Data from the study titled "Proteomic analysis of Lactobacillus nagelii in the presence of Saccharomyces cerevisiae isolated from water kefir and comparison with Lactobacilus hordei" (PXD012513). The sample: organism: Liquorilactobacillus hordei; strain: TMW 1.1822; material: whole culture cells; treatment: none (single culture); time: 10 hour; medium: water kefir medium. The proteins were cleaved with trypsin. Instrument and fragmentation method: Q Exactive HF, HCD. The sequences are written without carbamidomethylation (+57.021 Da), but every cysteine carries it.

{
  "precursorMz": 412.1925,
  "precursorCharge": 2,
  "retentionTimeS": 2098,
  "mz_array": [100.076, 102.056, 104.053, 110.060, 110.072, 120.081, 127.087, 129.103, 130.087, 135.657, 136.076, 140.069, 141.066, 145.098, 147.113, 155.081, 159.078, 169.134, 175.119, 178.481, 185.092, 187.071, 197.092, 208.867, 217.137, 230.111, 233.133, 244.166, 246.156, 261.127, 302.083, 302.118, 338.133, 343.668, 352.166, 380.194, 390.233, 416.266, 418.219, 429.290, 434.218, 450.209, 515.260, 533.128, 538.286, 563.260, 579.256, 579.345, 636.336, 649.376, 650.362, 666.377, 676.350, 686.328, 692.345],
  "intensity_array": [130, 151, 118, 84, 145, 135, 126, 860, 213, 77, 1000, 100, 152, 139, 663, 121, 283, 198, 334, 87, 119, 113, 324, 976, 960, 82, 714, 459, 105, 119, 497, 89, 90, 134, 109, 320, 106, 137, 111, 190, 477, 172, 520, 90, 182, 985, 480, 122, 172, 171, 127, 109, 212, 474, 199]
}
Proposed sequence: M(ox)LEGMAR
P(correct): 50%
Other candidates: M(ox)IEGMAR (confidence 50%)
Leucine and isoleucine cannot be told apart here.
Peak annotations for the leading candidate:
102.056	E immonium
104.053	M immonium
175.119	y1
233.133	a2
246.156	y2
261.127	b2
380.194	p-CH4SO++
434.218	y4
563.260	y5
676.350	y6